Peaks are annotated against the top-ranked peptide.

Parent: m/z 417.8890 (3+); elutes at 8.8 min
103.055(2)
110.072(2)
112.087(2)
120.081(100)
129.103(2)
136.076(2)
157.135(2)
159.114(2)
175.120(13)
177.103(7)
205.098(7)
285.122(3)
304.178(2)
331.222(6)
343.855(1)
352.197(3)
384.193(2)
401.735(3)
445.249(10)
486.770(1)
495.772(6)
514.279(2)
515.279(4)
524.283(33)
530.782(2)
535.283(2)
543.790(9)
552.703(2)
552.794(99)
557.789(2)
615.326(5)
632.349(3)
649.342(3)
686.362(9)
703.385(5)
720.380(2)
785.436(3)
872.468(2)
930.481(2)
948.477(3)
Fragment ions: Imm-R-NH3 112.087 | Imm-F 120.081 | y1 175.120 | a2 177.103 | b2 205.098 | y2 331.222 | y6++ 352.197 | y7++ 401.735 | y8++ 445.249 | y9-H2O++ 486.770 | y9++ 495.772 | y4-NH3 514.279 | y10-H2O++ 515.279 | y10++ 524.283 | y11-H2O++ 543.790 | y11++ 552.794 | y5-NH3 615.326 | y5 632.349 | y6-NH3 686.362 | y6 703.385 | y7-NH3 785.436 | y8-NH3 872.468
Ranked matches:
  FGGTSVATAERR | 99%
PTMs: none | Elemental formula: C52H86N18O18 | Calculated mass: 1250.6367 Da | Error: +6.7 ppm | Intensity explained: 90% | Cleavages seen: 9 of 11 | Protein match: Aspartokinase (DEACI_0976, A0A8S0X0D5) | Residues: 8-19 | Species: Acididesulfobacillus acetoxydans | Neutral mass: 1250.645 Da | Order not fixed by the main ion series: T8-E10

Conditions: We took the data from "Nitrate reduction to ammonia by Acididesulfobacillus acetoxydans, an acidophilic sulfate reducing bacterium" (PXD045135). The biological material was derived from Acididesulfobacillus acetoxydans. The sample: strain: DSM 29876; material: cells; medium: anoxic basal medium with glycerol and yeast extract; time: mid-exponential phase; treatment: nitrate as electron acceptor (20 mM nitrate). Protein digestion was performed with trypsin. The mass spectrometer used was Orbitrap Exploris 480, with HCD as the fragmentation method.